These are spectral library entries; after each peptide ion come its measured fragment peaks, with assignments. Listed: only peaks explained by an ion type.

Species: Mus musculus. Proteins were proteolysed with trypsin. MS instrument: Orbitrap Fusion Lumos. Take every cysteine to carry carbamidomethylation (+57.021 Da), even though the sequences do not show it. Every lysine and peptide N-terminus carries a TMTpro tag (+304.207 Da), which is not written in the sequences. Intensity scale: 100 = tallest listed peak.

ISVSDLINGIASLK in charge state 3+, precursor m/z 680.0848
[143.117,3%] internal GI-CO
[171.112,3%] internal GI
[172.071,8%] internal NG
[173.128,3%] internal SL-CO
[201.123,4%] internal SL
[228.134,5%] internal IN
[229.118,4%] internal DL
[242.149,5%] internal GIA
[285.155,10%] internal ING
[305.214,12%] whole tag
[390.303,4%] a1
[418.298,22%] b1
[451.319,84%] y1
[487.319,6%] b2-H2O
[505.330,15%] b2
[564.404,22%] y2
[604.398,12%] b3
[651.436,32%] y3
[691.430,5%] b4
[704.461,3%] y4-H2O
[722.473,45%] y4
[806.457,100%] b5
[835.556,4%] y5
[891.546,4%] a6
[919.541,68%] b6
[1006.620,4%] y7
[1032.625,15%] b7
[1146.666,3%] b8
[1203.689,46%] b9
Confidence: 99%